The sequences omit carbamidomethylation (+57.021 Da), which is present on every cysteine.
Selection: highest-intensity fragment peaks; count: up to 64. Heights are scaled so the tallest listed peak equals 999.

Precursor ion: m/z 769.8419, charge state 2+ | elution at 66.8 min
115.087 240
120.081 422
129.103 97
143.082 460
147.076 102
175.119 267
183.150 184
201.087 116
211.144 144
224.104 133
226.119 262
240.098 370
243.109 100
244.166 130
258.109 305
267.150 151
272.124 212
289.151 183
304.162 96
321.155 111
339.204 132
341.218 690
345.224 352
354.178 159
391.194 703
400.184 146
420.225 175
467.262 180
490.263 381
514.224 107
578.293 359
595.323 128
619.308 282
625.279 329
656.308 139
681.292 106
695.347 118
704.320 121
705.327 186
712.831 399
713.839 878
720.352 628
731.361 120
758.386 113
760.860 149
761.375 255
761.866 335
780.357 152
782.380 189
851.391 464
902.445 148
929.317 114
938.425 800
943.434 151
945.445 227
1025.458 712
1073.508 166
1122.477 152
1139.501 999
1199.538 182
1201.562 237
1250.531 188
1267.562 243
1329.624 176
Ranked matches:
- AAEQNSSMTEVSER: 0.99
Molecular formula: C59H99N19O27S; Monoisotopic mass: 1537.6678 Da
Explained peaks:
* 115.087 = a_2
* 143.082 = b_2
* 175.119 = y_1
* 201.087 = internal AE
* 240.098 = internal EQ-H2O
* 243.109 = internal QN
* 258.109 = internal EQ
* 272.124 = b_3
* 304.162 = y_2
* 391.194 = y_3
* 400.184 = b_4
* 490.263 = y_4
* 514.224 = b_5
* 619.308 = y_5
* 625.279 = y_11-H2O^2
* 720.352 = y_6
* 851.391 = y_7
* 938.425 = y_8
* 1025.458 = y_9
* 1122.477 = y_10-NH3
* 1139.501 = y_10
* 1250.531 = y_11-NH3
* 1267.562 = y_11

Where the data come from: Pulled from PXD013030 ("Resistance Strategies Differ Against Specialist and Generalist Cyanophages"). Experimental condition: organism: Synechococcus; treatment: cyanophage infection. Peptides were generated by digestion with trypsin. Run on Q Exactive, fragmented with HCD.